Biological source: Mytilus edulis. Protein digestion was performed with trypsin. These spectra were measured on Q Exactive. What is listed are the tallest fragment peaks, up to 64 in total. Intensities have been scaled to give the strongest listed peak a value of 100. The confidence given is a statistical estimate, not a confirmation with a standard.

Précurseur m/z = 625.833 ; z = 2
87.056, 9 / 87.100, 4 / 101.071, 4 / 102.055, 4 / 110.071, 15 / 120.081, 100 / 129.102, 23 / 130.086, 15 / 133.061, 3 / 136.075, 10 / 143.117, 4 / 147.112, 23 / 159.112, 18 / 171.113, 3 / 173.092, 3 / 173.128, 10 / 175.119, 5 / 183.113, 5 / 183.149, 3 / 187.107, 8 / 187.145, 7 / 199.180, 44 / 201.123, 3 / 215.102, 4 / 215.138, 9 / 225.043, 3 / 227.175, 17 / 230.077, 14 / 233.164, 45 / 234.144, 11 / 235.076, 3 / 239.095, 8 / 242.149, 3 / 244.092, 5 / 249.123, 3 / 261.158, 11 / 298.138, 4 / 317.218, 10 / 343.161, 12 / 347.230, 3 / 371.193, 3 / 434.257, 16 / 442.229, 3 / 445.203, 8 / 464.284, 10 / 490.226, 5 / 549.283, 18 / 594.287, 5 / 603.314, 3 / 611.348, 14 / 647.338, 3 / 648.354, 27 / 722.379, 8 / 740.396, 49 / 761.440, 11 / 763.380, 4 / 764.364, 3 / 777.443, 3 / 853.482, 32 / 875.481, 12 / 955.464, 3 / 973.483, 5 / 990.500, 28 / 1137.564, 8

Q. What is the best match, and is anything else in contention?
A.
1. LFDNLVDSLSK (0.99)

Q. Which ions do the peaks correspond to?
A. 147.112 is y1, 234.144 is y2, 347.230 is y3, 434.257 is y4, 549.283 is y5, 648.354 is y6, 761.440 is y7, 875.481 is y8, 990.500 is y9, 1137.564 is y10, 261.158 is b2, 490.226 is b4, 603.314 is b5, 129.102 is y1-H2O, 130.086 is y1-NH3, 973.483 is y9-NH3, 233.164 is a2, 173.128 is int(SL-CO), 183.113 is int(SL-H2O), 187.107 is int(VD-CO), 201.123 is int(SL), 215.102 is int(VD), 230.077 is int(DN), 343.161 is int(DNL), 442.229 is int(DNLV), 87.056 is immonium N, 120.081 is immonium F